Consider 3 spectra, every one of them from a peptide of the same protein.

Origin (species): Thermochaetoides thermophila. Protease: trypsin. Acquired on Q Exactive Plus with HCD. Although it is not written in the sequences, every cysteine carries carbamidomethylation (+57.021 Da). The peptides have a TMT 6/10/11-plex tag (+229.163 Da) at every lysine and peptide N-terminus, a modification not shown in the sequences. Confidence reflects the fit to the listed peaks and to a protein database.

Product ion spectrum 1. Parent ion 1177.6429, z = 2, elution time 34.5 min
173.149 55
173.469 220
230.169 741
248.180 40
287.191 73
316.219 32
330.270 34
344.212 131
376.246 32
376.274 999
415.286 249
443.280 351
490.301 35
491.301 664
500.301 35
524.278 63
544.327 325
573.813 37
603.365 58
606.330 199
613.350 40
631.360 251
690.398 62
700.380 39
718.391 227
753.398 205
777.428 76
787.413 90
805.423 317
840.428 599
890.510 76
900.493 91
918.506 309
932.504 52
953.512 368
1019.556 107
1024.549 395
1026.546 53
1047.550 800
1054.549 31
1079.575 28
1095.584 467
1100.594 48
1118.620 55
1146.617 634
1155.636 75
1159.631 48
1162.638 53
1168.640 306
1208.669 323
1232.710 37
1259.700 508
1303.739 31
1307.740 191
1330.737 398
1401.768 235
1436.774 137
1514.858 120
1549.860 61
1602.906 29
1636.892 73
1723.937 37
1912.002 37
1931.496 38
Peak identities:
m/z 230.169: tag ion
m/z 287.191: b1
m/z 316.219: a2
m/z 344.212: b2
m/z 376.274: y1
m/z 415.286: a3
m/z 443.280: b3
m/z 491.301: y2
m/z 544.327: b4
m/z 603.365: a5
m/z 606.330: y3
m/z 613.350: b5-H2O
m/z 631.360: b5
m/z 690.398: a6
m/z 700.380: b6-H2O
m/z 718.391: b6
m/z 753.398: y4
m/z 777.428: a7
m/z 787.413: b7-H2O
m/z 805.423: b7
m/z 840.428: y5
m/z 890.510: a8
m/z 900.493: b8-H2O
m/z 918.506: b8
m/z 953.512: y6
m/z 1019.556: a9
m/z 1024.549: y7
m/z 1047.550: b9
m/z 1095.584: y8
m/z 1118.620: a10
m/z 1146.617: b10
m/z 1168.640: parent-H2O(2+)
m/z 1208.669: y9
m/z 1259.700: b11
m/z 1307.740: y10
m/z 1330.737: b12
m/z 1401.768: b13
m/z 1436.774: y11
m/z 1514.858: b14
m/z 1549.860: y12
m/z 1636.892: y13
m/z 1723.937: y14
m/z 1912.002: y16
Candidates, best first: {"GGVTSSSLEVLAALSFDDK": 0.99}

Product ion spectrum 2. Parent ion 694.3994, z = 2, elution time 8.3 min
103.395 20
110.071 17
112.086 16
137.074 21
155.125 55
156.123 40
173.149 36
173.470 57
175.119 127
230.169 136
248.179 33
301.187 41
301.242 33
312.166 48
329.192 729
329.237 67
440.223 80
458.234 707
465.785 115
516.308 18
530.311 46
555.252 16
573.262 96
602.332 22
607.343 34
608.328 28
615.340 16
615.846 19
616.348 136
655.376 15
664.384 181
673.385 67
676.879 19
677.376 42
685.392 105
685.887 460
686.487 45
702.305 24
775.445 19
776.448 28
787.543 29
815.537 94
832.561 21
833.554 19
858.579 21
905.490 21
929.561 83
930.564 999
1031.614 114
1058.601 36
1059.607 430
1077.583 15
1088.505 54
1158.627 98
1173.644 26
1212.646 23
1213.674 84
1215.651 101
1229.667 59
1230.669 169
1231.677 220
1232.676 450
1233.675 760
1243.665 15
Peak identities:
m/z 112.086: Imm-R-NH3
m/z 175.119: y1
m/z 230.169: tag ion
m/z 301.242: a1
m/z 312.166: y3-NH3
m/z 329.192: y3
m/z 329.237: b1
m/z 440.223: y4-H2O
m/z 458.234: y4
m/z 465.785: b4(2+)
m/z 530.311: b5(2+)
m/z 555.252: y5-H2O
m/z 573.262: y5
m/z 602.332: int KED
m/z 607.343: b7(2+)
m/z 685.392: parent-H2O(2+)
m/z 685.887: parent-NH3(2+)
m/z 702.305: y6
m/z 787.543: a3
m/z 815.537: b3
m/z 930.564: b4
m/z 1031.614: a5
m/z 1059.607: b5
m/z 1213.674: b7
Candidates, best first: {"VKEDEPGR": 0.99}

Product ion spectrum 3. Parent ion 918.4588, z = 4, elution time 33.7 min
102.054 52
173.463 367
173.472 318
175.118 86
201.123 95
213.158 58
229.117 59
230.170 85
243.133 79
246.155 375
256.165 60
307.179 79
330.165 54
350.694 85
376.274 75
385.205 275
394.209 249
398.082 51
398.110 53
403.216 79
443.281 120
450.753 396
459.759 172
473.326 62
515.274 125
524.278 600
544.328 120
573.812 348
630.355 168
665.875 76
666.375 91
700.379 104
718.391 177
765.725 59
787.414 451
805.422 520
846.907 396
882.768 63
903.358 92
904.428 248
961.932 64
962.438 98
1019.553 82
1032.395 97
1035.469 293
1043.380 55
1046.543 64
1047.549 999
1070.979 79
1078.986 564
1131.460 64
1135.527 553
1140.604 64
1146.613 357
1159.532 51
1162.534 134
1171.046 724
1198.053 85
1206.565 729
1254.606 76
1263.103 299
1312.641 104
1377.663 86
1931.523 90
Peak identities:
m/z 102.054: Imm-E
m/z 175.118: y1
m/z 201.123: int VT
m/z 213.158: int VL
m/z 229.117: int EV
m/z 230.170: tag ion
m/z 243.133: int LE
m/z 246.155: y2
m/z 256.165: int LAA
m/z 330.165: int SLE
m/z 443.281: b3
m/z 544.328: b4
m/z 700.379: b6-H2O
m/z 718.391: b6
m/z 787.414: b7-H2O
m/z 805.422: b7
m/z 846.907: y12(2+)
m/z 903.358: y7
m/z 904.428: y13(2+)
m/z 961.932: y14(2+)
m/z 962.438: y14(2+) 13C
m/z 1019.553: a9
m/z 1032.395: y8
m/z 1035.469: y15(2+)
m/z 1047.549: b9
m/z 1078.986: y16(2+)
m/z 1131.460: y9
m/z 1135.527: y17(2+)
m/z 1146.613: b10
m/z 1162.534: y18-NH3(2+)
m/z 1171.046: y18(2+)
m/z 1198.053: y19-NH3(2+)
m/z 1206.565: y19(2+)
m/z 1263.103: y20(2+)
m/z 1312.641: y21(2+)
Candidates, best first: {"GGVTSSSLEVLAALSFDDKGFVENMCHDAR": 0.99}

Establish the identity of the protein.
NAD-specific glutamate dehydrogenase (CTHT_0027020, G0S6V6, Chaetomium thermophilum).

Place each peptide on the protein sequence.
VKEDEPGR (65-72), GGVTSSSLEVLAALSFDDK (934-952), GGVTSSSLEVLAALSFDDKGFVENMCHDAR (934-963).

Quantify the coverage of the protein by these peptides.
Together they cover 38 out of 1103 residues (3%).